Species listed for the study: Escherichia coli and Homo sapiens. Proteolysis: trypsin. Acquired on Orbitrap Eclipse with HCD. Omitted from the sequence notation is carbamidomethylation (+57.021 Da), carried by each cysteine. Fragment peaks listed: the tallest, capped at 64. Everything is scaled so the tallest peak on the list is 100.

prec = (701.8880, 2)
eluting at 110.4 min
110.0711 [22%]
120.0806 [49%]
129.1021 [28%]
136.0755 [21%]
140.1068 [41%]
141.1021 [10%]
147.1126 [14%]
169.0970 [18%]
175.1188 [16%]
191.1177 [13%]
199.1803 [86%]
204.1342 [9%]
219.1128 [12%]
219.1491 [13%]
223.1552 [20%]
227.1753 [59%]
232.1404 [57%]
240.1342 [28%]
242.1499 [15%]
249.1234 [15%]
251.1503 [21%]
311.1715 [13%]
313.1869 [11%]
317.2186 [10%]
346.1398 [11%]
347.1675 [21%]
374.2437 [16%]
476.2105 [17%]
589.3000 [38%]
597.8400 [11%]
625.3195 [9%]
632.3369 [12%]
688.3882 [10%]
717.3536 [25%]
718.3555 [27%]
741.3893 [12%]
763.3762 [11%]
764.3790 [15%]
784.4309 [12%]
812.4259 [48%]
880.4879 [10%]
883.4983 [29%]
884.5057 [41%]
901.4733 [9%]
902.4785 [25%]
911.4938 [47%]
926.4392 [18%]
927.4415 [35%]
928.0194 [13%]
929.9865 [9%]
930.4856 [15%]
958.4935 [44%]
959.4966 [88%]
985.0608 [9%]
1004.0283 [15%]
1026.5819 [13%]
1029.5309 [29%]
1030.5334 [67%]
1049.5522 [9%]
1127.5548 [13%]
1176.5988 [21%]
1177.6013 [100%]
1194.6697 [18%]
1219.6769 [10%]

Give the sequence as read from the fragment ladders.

The neutral mass is 1401.761 Da for the 2+ precursor at m/z 701.8880.

Start at 19.018 (water plus a proton) and follow the y series from the C-terminus:
y1 175.1188: +156.1010 = R
y2 232.1404: +57.0216 = G
y3 347.1675: +115.0271 = D
y4 476.2105: +129.0430 = E
y6 717.3536: +241.1431 = a mass that would fit L/I + Q
y? 901.4733: +184.1197 = a mass that would fit A + L/I
y? 958.4935: +57.0202 = G
y? 1029.5309: +71.0374 = A
y? 1176.5988: +147.0679 = F
Mass difference, last y ion to MH+: 226.17 = a mass that would fit L/I + L/I

b series, read from the N-terminus, beginning at a proton (1.007):
b2 227.1753: +226.1680 = a mass that would fit L/I + L/I
b3 374.2437: +147.0684 = F

Combined: <gap 226.1680>FAG<gap 184.1197><gap 241.1431>EDGR. These steps give only the mass of each gap.

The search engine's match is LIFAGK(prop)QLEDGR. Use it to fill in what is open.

226.1680: LI, 226.168 by calculation
184.1197: K(prop), 184.121 by calculation
241.1431: QL, 241.143 by calculation
Peptide mass: 1401.762 Da (calculated).

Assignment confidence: 0.90
Fragment ions:
a2+: 199.1803
b2+: 227.1753
y2+: 232.1404
immonium F: 120.0806
y8+: 958.4935
y9+: 1029.5309
y6+: 717.3536
y10+: 1176.5988
y3+: 347.1675
y4+: 476.2105
y1+: 175.1188
b3+: 374.2437
internal-AGK(prop): 313.1869
y7+: 901.4733